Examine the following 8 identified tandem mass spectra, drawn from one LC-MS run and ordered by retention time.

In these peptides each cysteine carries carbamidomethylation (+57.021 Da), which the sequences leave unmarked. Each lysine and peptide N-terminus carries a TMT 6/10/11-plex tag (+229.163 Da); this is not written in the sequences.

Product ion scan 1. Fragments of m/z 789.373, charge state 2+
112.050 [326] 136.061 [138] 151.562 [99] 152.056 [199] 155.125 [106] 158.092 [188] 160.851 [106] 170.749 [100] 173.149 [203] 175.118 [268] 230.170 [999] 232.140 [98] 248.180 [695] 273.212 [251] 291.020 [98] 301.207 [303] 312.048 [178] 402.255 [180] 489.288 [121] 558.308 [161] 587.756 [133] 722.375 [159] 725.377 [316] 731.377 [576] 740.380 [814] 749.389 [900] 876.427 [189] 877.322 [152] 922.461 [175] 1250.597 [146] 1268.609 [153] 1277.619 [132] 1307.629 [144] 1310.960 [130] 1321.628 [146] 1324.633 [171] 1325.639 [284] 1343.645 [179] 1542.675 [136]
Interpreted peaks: 158.09 (y1-NH3+), 175.12 (y1+), 230.17 (tag ion), 232.14 (y2+), 273.21 (a1+), 301.21 (b1+), 402.26 (b2+), 489.29 (b3+), 558.31 (b4-H3PO4+), 731.38 (y8-NH3+), 740.38 (prec-H3PO4++), 876.43 (b8-H3PO4+), 922.46 (y10+)
Leading candidate: ATSS(+79.97)SSGSLSATGR (prob. 0.85)
Mods: phosphorylation on S4 | Molecular formula: C56[13C]4H106N18[15N]O28P | Bond coverage: 6 of 13 | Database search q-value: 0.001

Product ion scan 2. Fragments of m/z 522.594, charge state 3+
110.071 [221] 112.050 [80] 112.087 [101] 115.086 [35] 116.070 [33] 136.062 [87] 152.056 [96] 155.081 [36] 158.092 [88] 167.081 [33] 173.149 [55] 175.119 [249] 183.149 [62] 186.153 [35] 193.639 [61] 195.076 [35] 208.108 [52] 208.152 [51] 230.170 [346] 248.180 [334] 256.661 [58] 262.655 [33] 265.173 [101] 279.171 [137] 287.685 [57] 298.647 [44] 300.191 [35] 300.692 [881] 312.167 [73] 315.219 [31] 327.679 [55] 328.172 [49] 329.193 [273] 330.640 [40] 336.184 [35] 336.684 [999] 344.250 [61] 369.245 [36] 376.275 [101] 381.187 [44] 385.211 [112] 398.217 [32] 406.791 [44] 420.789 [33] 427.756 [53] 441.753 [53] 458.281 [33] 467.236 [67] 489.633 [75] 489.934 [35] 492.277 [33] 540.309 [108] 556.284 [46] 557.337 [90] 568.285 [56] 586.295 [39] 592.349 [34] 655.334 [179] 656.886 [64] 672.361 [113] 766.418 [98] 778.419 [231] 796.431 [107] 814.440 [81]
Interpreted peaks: 112.09 (immonium R-NH3), 155.08 (internal-PG), 158.09 (y1-NH3+), 175.12 (y1+), 193.64 (b1++), 230.17 (tag ion), 279.17 (b3++), 312.17 (y3-NH3+), 327.68 (b4-H2O++), 328.17 (b4-NH3++), 329.19 (y3+), 336.68 (b4++), 385.21 (b5++), 398.22 (y4-H3PO4+), 441.75 (b6++), 489.93 (prec-H3PO4+++), 492.28 (b7++), 540.31 (b3-NH3+), 557.34 (b3+), 586.30 (y6-H3PO4+), 655.33 (b4-NH3+), 672.36 (b4+), 796.43 (y8-H3PO4+)
Leading candidate: RGNDPLTSS(+79.97)PGR (prob. 0.85) / RGNDPLTS(+79.97)SPGR (prob. 0.10)
Mods: phosphorylation on S9 | Molecular formula: C58[13C]4H106N20[15N]O24P | Bond coverage: 8 of 11

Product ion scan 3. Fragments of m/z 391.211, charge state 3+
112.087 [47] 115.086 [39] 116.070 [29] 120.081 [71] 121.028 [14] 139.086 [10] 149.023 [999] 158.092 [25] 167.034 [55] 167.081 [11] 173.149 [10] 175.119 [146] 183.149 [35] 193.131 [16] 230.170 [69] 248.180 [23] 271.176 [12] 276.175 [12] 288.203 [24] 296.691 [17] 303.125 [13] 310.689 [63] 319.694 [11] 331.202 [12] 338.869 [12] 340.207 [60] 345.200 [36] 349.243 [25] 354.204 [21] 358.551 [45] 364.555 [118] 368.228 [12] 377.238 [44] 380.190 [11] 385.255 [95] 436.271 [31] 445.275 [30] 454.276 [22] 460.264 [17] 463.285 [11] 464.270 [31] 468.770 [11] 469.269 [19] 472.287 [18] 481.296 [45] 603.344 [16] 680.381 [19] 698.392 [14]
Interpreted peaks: 112.09 (immonium R-NH3), 120.08 (immonium F), 158.09 (y1-NH3+), 175.12 (y1+), 193.13 (y3++), 230.17 (tag ion), 271.18 (y2-NH3+), 288.20 (y2+), 310.69 (b3++), 345.20 (b4-H3PO4++), 349.24 (a1+), 358.55 (prec-H3PO4+++), 368.23 (y3-NH3+), 377.24 (b1+), 385.26 (y3+), 436.27 (a2+), 454.28 (y4-H3PO4+), 464.27 (b2+), 603.34 (b3-NH3+)
Leading candidate: FSRS(+79.97)PIR (prob. 0.99)
Mods: phosphorylation on S4 | Molecular formula: C46[13C]4H84N14[15N]O15P | Bond coverage: 6 of 6 | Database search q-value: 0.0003

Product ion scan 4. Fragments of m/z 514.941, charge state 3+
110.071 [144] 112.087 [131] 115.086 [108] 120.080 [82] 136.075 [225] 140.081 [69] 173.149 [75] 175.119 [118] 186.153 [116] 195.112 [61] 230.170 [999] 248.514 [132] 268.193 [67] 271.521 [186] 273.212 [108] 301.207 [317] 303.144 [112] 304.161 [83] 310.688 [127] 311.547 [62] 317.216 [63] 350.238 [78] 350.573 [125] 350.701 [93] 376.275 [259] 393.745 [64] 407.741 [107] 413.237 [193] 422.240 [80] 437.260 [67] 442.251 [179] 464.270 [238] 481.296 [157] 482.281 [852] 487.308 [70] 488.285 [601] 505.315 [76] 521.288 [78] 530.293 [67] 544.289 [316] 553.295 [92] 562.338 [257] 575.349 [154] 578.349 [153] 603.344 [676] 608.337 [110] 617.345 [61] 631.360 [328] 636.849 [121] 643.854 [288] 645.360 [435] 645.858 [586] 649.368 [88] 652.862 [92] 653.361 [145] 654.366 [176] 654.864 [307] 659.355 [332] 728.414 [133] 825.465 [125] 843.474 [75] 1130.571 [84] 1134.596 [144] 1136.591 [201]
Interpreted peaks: 112.09 (immonium R-NH3), 136.08 (immonium Y), 195.11 (internal-PP), 230.17 (tag ion), 273.21 (a1+), 301.21 (b1+), 310.69 (b3++), 350.70 (b4-NH3++), 376.28 (y1+), 407.74 (b5++), 413.24 (y6-H3PO4++), 442.25 (b6-H3PO4++), 464.27 (b2+), 482.28 (prec-H3PO4+++), 487.31 (y2-H2O+), 505.32 (y2+), 562.34 (y3+), 603.34 (b3-NH3+), 631.36 (y4-H3PO4+), 728.41 (y5-H3PO4+), 825.47 (y6-H3PO4+)
Leading candidate: AYRPPS(+79.97)GEK (prob. 0.99)
Mods: phosphorylation on S6 | Molecular formula: C60[13C]8H110N15[15N]2O21P | Bond coverage: 7 of 8 | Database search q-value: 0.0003

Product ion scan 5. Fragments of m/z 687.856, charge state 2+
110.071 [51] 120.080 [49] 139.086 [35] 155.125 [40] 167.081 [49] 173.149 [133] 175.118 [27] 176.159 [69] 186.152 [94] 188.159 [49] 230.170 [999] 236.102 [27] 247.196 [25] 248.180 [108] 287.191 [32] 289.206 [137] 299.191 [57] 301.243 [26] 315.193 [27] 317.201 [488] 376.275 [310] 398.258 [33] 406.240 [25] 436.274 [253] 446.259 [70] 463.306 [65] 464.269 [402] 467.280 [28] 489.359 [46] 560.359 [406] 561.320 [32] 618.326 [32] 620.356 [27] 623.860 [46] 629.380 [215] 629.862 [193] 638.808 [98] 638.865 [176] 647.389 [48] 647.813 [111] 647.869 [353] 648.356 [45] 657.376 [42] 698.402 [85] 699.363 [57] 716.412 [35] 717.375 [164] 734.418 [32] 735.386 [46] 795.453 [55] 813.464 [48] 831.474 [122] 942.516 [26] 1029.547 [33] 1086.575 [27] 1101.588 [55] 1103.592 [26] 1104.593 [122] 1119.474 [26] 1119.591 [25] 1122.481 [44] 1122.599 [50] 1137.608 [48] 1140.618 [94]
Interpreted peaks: 120.08 (immonium F), 230.17 (tag ion), 289.21 (a1+), 315.19 (y4-H3PO4++), 317.20 (b1+), 376.28 (y1+), 436.27 (a2+), 446.26 (b2-H2O+), 463.31 (y2+), 464.27 (b2+), 560.36 (y3+), 561.32 (b3+), 620.36 (a4+), 629.38 (y4-H3PO4+), 638.87 (prec-H3PO4++), 648.36 (b4+), 716.41 (y5-H3PO4+), 717.38 (b5-H3PO4+), 813.46 (y6-H3PO4+)
Leading candidate: SFPSS(+79.97)PSK (prob. 0.98)
Mods: phosphorylation on S5 | Molecular formula: C53[13C]8H98N11[15N]2O20P | Bond coverage: 7 of 7

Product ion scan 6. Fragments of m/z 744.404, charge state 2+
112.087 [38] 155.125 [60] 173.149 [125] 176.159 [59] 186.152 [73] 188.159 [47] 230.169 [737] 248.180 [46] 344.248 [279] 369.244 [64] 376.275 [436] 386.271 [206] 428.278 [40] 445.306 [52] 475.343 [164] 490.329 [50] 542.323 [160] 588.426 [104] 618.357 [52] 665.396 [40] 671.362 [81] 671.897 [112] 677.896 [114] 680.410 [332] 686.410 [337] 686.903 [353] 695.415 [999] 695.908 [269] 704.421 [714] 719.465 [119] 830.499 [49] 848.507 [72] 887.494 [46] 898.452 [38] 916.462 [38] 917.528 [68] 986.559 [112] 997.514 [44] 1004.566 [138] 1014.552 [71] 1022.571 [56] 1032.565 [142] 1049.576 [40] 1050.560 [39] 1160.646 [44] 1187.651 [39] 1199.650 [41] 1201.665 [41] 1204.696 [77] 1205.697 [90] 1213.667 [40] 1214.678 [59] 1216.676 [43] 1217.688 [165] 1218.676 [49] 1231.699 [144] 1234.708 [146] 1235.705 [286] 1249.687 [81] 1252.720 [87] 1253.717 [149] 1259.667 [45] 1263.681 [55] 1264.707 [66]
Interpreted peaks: 112.09 (immonium R-NH3), 230.17 (tag ion), 376.28 (y1+), 386.27 (b1+), 445.31 (a2+), 475.34 (y2+), 542.32 (b3-H3PO4+), 588.43 (y3+), 671.36 (b4-H3PO4+), 695.42 (prec-H3PO4++), 719.47 (y4+), 830.50 (y5-H2O+), 848.51 (y5+), 917.53 (y6-H3PO4+), 1004.57 (y7-H3PO4+), 1014.55 (b7-H3PO4+)
Leading candidate: RSS(+79.97)EMLVK (prob. 0.95)
Mods: phosphorylation on S3 | Molecular formula: C55[13C]8H113N14[15N]2O20PS | Bond coverage: 6 of 7 | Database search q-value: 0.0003

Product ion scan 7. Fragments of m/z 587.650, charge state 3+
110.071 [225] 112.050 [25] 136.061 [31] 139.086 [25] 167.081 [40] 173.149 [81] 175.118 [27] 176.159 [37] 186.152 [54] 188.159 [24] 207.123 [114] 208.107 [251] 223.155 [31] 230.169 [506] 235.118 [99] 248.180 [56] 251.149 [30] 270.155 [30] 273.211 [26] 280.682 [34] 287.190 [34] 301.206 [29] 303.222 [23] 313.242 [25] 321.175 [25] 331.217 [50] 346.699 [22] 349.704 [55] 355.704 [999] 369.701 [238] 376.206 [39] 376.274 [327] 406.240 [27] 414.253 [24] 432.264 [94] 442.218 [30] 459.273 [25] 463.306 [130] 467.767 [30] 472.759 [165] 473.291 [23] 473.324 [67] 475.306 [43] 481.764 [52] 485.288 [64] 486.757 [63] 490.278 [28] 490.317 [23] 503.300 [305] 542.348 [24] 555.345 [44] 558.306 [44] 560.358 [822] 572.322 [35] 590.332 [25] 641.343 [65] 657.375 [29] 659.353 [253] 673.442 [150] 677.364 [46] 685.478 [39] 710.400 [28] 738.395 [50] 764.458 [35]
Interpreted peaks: 110.07 (immonium H), 207.12 (internal-PH-CO), 223.16 (internal-HL-CO), 230.17 (tag ion), 235.12 (internal-PH), 251.15 (internal-HL), 280.68 (y3++), 303.22 (a1+), 331.22 (b1+), 376.27 (y1+), 414.25 (b2-H2O+), 432.26 (b2+), 463.31 (y2+), 475.31 (a3+), 485.29 (b3-H2O+), 503.30 (b3+), 542.35 (y3-H2O+), 560.36 (y3+), 572.32 (b4-H2O+), 590.33 (b4+), 659.35 (b5-H3PO4+), 673.44 (y4+)
Leading candidate: TTASS(+79.97)PPHLPSK (prob. 0.98)
Mods: phosphorylation on S5 | Molecular formula: C69[13C]8H128N17[15N]2O25P | Bond coverage: 8 of 11 | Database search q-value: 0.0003

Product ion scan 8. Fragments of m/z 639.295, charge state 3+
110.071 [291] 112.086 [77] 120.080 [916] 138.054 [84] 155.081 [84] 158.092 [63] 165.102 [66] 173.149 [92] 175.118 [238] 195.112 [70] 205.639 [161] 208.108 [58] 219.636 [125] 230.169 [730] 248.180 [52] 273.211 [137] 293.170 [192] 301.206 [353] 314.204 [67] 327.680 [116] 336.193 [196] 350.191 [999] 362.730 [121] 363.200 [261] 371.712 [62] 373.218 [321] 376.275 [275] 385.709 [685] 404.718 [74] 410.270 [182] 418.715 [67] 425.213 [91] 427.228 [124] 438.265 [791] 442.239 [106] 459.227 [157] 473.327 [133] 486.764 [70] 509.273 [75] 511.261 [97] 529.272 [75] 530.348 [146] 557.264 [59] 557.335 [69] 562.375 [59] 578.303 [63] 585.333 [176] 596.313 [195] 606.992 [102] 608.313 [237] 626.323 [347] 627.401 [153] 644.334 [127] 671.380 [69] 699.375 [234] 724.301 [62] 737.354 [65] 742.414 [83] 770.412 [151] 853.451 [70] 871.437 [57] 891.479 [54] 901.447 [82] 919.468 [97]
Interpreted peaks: 110.07 (immonium H), 112.09 (immonium R-NH3), 120.08 (immonium F), 158.09 (y1-NH3+), 175.12 (y1+), 219.64 (b2++), 230.17 (tag ion), 273.21 (a1+), 293.17 (b3++), 301.21 (b1+), 350.19 (b4++), 373.22 (y3+), 385.71 (b5++), 410.27 (a2+), 438.27 (b2+), 442.24 (y4-H3PO4+), 459.23 (b6++), 529.27 (y5-H3PO4+), 557.34 (a3+), 585.33 (b3+), 626.32 (y6-H3PO4+), 671.38 (a4+), 699.38 (b4+), 724.30 (y6+), 742.41 (a5+), 770.41 (b5+), 853.45 (b6-CH4SO+), 901.45 (y8-H3PO4+)
Leading candidate: AHFNAM(+15.99)FQPSS(+79.97)PTR (prob. 0.90) / AHFNAM(+15.99)FQPS(+79.97)SPTR (prob. 0.05)
Mods: oxidation on M6 and phosphorylation on S11 | Molecular formula: C78[13C]4H124N22[15N]O26PS | Bond coverage: 9 of 13

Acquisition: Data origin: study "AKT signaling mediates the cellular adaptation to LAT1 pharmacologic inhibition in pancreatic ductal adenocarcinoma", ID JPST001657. Taxonomy: Homo sapiens. Proteolysis was carried out with trypsin. Instrument for these spectra: Q Exactive.